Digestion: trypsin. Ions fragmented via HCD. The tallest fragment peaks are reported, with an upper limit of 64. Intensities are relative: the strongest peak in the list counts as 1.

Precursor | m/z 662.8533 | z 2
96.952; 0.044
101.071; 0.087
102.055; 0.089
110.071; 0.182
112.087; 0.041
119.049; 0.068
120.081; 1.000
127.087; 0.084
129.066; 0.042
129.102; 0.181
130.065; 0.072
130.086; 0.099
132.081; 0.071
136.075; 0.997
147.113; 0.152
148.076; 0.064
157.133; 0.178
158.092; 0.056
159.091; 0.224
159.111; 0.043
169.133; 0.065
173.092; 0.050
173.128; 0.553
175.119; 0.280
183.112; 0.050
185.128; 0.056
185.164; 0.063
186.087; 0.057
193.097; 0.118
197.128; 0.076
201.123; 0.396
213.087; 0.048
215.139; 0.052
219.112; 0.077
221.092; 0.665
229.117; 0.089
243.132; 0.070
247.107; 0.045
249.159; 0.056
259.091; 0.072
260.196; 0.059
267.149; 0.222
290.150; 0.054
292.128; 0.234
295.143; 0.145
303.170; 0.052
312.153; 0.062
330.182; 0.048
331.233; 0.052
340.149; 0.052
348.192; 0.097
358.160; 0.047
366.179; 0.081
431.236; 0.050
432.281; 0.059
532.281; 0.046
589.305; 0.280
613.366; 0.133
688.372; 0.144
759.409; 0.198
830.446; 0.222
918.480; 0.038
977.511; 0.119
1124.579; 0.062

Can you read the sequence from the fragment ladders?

The precursor has m/z 662.8533 and charge 2+, which gives a neutral mass of 1323.692 Da.

Stepping through the y ions from the C-terminus, beginning from water plus a proton (19.018):
y1 175.119: +156.101 = R
y ion 431.236: +256.117 = tentatively Q + Q
y ion 532.281: +101.045 = T
y ion 589.305: +57.024 = G
y ion 688.372: +99.067 = V
y ion 759.409: +71.037 = A
y ion 830.446: +71.037 = A
y ion 977.511: +147.065 = F
y ion 1124.579: +147.068 = F
MH+ - last y ion: 200.12 = tentatively L/I + S, or T + V, order unknown

b ions, from the N-terminus, starting at a proton (1.007):
b2 201.123: +200.116 = tentatively L/I + S, or T + V, order unknown
b3 348.192: +147.069 = F

From these steps alone: [200.116]FFAAVGT[256.117]R.

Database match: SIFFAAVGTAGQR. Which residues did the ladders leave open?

Gap 200.116 -> SI (200.116)
Gap 256.117 -> AGQ (256.117)
Total: 1323.694 Da calculated, 1323.692 Da from the precursor.

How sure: 0.99
What each peak is: Q immonium = 101.071, R-NH3 immonium = 112.087, F immonium = 120.081, y1-NH3 = 158.092, a2 = 173.128, y1 = 175.119, b2-H2O = 183.112, b2 = 201.123, internal FAA = 290.150, b3-H2O = 330.182, b3 = 348.192, internal FFA = 366.179, y4 = 431.236, y5 = 532.281, y6 = 589.305, y7 = 688.372, y8 = 759.409, y9 = 830.446, y10 = 977.511, y11 = 1124.579